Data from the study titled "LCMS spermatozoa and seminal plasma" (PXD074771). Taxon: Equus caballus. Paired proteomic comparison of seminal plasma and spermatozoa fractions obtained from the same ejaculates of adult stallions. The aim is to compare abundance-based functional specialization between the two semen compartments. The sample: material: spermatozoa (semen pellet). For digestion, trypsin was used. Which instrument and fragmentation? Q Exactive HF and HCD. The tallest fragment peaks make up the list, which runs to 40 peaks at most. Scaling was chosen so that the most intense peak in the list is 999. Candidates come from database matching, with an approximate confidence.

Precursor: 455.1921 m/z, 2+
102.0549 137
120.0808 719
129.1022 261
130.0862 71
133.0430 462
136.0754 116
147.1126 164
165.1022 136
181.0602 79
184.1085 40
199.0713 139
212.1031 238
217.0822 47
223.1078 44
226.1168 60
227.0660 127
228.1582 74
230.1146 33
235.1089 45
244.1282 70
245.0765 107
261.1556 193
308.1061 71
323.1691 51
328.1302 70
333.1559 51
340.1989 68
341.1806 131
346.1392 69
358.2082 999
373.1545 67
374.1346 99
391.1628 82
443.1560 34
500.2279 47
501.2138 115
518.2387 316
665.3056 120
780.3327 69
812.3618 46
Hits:
  EDFC[Carbamidomethyl]PNK, 99%
PTMs: carbamidomethylation on C4; Error: -0.2 ppm; Matched intensity: 80%; Bond coverage: 6 of 6; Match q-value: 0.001; Protein's organism: Equus caballus; Residues whose order the peaks leave open: none
Identified fragments: y1 +K at 147.1126; y2 +N at 261.1556; y3 +P at 358.2082; y4 +C[Carbamidomethyl] at 518.2387; y5 +F at 665.3056; y5 2+ at 333.1559; y6 +D at 780.3327; b2 +ED at 245.0765; y1-H2O at 129.1022; y1-NH3 at 130.0862; y2-NH3 at 244.1282; y3-H2O at 340.1989; y3-NH3 at 341.1806; y4-H2O at 500.2279; y4-NH3 at 501.2138; b2-H2O at 227.0660; b3-H2O at 374.1346; a1 at 102.0549; a2 at 217.0822; internal PN-CO at 184.1085; internal PN at 212.1031; internal FC[Carbamidomethyl] at 308.1061; imm. F at 120.0808; imm. C(cam) at 133.0430